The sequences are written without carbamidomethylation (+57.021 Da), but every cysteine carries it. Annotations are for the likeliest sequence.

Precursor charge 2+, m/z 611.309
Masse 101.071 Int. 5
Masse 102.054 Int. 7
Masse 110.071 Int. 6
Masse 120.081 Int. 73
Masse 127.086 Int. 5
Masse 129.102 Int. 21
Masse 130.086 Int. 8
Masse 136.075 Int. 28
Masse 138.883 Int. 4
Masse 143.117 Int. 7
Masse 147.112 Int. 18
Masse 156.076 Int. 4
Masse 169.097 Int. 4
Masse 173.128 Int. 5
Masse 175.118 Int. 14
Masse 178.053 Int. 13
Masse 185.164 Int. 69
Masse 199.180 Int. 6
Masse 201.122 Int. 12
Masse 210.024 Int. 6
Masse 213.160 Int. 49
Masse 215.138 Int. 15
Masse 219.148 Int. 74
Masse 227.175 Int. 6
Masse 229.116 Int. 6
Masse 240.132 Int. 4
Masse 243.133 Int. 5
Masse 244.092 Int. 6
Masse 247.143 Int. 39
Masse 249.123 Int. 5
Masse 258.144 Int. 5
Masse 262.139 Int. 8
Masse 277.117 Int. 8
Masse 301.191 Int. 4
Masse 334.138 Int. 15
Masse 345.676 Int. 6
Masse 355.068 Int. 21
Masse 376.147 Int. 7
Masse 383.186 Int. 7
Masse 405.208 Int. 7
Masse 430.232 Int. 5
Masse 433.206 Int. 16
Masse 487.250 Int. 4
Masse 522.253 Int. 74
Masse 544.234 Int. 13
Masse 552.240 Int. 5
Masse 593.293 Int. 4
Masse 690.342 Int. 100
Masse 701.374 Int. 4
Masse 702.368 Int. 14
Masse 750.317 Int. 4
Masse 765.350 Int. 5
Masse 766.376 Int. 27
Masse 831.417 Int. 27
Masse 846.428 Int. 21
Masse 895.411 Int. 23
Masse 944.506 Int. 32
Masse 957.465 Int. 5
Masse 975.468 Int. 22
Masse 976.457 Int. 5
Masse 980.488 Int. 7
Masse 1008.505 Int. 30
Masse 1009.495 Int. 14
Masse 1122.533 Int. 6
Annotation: 102.054 is Imm-E, 120.081 is Imm-F, 129.102 is y1-H2O, 130.086 is y1-NH3, 136.075 is Imm-Y, 147.112 is y1, 169.097 is internal PA, 219.148 is a2, 247.143 is b2, 249.123 is internal FE-CO, 262.139 is y2, 277.117 is internal FE, 334.138 is internal FEG, 345.676 is y6 2+, 376.147 is internal PYD, 405.208 is a4, 433.206 is b4, 522.253 is y4, 544.234 is internal PAPYD, 593.293 is y5, 690.342 is y6, 846.428 is y8, 957.465 is y9-H2O, 975.468 is y9, 1122.533 is y10
Possible identities: {"VFEGVPAPYDK": "99%"}
Intensity explained: 55% | Cleavages seen: 9 of 10 | Source protein: Large ribosomal subunit protein uL13 (rpl13a, Q553M7) | Protein's organism: Dictyostelium discoideum | Order not fixed by the main ion series: P8-Y9

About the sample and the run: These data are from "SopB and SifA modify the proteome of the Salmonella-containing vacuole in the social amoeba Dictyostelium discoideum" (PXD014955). The study covers Dictyostelium discoideum and Salmonella enterica subsp. enterica serovar Typhimurium str. 14028S. Conditions of this sample: fraction: gel slice 2. The digesting enzyme was trypsin. Recorded with HCD fragmentation (instrument: Q Exactive).